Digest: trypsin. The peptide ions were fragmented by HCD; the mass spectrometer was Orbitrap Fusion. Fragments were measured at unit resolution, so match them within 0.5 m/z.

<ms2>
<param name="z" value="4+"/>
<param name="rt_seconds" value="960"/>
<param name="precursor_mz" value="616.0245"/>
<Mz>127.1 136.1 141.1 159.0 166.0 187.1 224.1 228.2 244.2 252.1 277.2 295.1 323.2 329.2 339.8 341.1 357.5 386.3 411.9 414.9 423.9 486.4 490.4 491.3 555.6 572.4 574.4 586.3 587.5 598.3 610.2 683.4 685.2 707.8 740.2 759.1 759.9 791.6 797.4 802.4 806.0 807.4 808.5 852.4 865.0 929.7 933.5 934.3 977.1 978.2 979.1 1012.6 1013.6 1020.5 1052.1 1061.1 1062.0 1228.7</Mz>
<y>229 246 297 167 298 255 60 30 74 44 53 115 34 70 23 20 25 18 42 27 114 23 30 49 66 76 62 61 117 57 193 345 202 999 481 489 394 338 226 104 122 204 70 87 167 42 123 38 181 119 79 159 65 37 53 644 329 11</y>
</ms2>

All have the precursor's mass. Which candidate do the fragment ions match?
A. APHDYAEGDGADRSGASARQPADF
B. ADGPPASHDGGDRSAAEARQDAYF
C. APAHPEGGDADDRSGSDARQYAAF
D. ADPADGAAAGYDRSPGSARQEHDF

B

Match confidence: 99%
Annotated peaks:
- immonium Y, 136.1
- a2, 159.0
- y1, 166.0
- b2, 187.1
- b3, 244.2
- b4-H2O, 323.2
- y2, 329.2
- b4, 341.1
- b6-H2O, 491.3
- y20^3+, 707.8
- y21^3+, 740.2
- y22^3+, 759.1
- y23^3+, 797.4
- y15^2+, 807.4
- y7-H2O, 852.4
- y16^2+, 865.0
- y17^2+, 933.5
- y18^2+, 977.1
- y19^2+, 1012.6
- y20-H2O^2+, 1052.1
- y20^2+, 1061.1
- y11, 1228.7